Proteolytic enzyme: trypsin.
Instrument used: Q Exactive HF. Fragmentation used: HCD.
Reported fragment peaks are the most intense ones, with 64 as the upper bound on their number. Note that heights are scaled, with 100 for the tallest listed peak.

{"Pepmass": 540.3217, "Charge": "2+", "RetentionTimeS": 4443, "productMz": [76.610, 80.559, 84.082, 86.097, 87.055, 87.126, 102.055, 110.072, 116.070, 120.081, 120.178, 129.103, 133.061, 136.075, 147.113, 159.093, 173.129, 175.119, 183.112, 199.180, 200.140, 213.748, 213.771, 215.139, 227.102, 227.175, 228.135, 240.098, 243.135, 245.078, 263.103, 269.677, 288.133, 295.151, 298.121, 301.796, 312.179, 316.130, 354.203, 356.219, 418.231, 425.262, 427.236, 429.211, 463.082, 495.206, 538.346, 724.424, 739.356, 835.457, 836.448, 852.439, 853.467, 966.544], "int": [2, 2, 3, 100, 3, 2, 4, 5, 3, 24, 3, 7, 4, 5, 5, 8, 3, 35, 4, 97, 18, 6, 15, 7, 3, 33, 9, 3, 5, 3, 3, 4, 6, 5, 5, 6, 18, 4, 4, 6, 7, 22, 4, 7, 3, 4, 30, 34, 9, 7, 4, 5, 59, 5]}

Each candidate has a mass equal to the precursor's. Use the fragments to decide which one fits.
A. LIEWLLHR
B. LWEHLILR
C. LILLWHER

A
Series b and y, matched ions: 11 for A, 3 for B and 5 for C.

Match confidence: 0.99
Fragment assignments:
y1	175.119
y2	312.179
y3	425.262
y4	538.346
y4++	269.677
y5	724.424
y6	853.467
y6++	427.236
y7	966.544
b2	227.175
b3	356.219
y2-NH3	295.151
y5-NH3++	354.203
y6-H2O	835.457
y6-NH3	836.448
y6-H2O++	418.231
a2	199.180
internal IE-CO	215.139
internal IE	243.135
internal EW-CO	288.133
internal EW-H2O	298.121
internal EW	316.130
internal IEW	429.211
immonium L/I	86.097
immonium E	102.055
immonium H	110.072
immonium W	159.093